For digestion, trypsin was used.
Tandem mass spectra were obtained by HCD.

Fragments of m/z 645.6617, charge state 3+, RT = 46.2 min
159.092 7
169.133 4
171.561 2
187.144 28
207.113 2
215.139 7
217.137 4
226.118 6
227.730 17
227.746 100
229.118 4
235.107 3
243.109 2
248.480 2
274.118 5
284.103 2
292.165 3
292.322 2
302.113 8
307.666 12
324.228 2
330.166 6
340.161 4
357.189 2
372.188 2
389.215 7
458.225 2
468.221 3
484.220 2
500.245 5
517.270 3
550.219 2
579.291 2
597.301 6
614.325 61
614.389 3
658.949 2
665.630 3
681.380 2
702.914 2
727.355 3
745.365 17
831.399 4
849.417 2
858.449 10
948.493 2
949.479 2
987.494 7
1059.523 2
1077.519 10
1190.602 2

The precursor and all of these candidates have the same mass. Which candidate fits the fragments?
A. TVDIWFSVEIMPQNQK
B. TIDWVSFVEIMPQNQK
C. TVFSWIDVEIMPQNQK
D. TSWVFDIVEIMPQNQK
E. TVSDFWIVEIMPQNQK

Answer: B
How many b and y ions match? 11 for A, 13 for B, 11 for C, 11 for D and 11 for E.

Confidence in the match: 99%
Peak assignments:
159.092,immonium W
187.144,a2
207.113,int. SF-CO
215.139,b2
226.118,int. PQ
229.118,int. ID
235.107,int. SF
243.109,int. QN
274.118,int. DW-CO
302.113,int. DW
307.666,y5++
330.166,b3
340.161,int. PQN
372.188,y3-NH3
389.215,y3
468.221,int. PQNQ
500.245,y4-NH3
517.270,y4
597.301,b5-H2O
614.325,y5
745.365,y6
831.399,b7-H2O
849.417,b7
858.449,y7
948.493,b8
987.494,y8
1059.523,b9-H2O
1077.519,b9
1190.602,b10